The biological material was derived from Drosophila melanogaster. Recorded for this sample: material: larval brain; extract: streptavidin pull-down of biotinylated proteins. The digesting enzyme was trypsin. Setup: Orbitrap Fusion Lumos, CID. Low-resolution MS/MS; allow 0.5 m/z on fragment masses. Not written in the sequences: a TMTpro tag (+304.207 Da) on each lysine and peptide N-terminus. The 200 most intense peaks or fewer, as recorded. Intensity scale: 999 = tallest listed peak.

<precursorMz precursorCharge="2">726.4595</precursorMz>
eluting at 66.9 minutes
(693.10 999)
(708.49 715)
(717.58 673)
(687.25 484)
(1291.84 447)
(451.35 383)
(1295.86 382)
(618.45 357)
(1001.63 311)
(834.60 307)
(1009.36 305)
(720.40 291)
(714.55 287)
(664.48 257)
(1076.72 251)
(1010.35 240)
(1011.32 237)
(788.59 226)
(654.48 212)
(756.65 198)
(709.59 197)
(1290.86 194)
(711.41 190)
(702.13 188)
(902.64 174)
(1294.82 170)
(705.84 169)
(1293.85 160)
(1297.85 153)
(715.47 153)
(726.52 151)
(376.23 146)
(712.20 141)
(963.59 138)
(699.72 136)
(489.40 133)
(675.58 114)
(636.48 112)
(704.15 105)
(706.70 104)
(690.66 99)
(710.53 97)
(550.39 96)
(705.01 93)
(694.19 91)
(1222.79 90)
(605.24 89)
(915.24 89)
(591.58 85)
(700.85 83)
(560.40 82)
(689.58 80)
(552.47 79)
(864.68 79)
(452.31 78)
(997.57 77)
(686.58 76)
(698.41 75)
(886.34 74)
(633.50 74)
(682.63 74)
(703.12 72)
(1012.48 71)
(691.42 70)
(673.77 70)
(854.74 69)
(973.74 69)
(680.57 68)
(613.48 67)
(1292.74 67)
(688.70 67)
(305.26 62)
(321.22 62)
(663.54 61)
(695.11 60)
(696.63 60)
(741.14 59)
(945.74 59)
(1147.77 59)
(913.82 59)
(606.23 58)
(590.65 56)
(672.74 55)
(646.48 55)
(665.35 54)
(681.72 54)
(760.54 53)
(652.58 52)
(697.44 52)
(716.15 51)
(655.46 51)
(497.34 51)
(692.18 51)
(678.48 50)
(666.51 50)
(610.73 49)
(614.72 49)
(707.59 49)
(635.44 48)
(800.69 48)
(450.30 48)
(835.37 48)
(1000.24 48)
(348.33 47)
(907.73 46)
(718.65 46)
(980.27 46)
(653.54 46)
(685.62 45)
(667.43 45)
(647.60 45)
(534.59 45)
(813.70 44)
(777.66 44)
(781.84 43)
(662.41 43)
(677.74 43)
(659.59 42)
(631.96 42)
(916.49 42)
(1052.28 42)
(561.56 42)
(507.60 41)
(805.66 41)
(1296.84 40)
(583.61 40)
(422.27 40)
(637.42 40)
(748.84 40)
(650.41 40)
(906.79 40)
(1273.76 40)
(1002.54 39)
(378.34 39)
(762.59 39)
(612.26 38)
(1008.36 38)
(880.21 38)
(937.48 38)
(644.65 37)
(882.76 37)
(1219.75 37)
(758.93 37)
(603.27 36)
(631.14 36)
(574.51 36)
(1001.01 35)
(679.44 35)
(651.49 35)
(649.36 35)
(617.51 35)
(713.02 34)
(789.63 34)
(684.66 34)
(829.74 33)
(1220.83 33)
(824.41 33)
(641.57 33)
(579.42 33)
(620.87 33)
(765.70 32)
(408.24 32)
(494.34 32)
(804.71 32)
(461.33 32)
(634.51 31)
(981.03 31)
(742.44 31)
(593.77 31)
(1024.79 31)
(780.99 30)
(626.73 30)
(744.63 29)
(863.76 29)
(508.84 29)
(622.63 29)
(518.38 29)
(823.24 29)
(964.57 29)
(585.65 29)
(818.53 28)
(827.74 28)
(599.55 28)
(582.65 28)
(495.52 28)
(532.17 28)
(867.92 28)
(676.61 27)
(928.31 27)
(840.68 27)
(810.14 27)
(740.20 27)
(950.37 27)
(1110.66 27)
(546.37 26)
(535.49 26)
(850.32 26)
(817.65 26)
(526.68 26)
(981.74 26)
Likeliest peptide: ALEGINVK [0.99]
Monoisotopic mass: 1450.9005 Da
Error: +2.7 ppm
Share of listed intensity explained: 21%
Bond coverage: 7 of 7
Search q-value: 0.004
Source protein: Large ribosomal subunit protein P1 (RpLP1, P08570)
Taxon: Drosophila melanogaster
Measured neutral mass: 1450.904 Da
Order not shown by the fragments: none
Fragment assignments:
* 348.33 = a1
* 376.23 = b1
* 451.35 = y1
* 452.31 = y1 isotope
* 489.40 = b2
* 550.39 = y2
* 618.45 = b3
* 664.48 = y3
* 665.35 = y3 isotope
* 675.58 = b4
* 676.61 = b4 isotope
* 717.58 = p-H2O(2+)
* 788.59 = b5
* 789.63 = b5 isotope
* 834.60 = y5
* 902.64 = b6
* 963.59 = y6
* 964.57 = y6 isotope
* 1001.63 = b7
* 1002.54 = b7 isotope
* 1076.72 = y7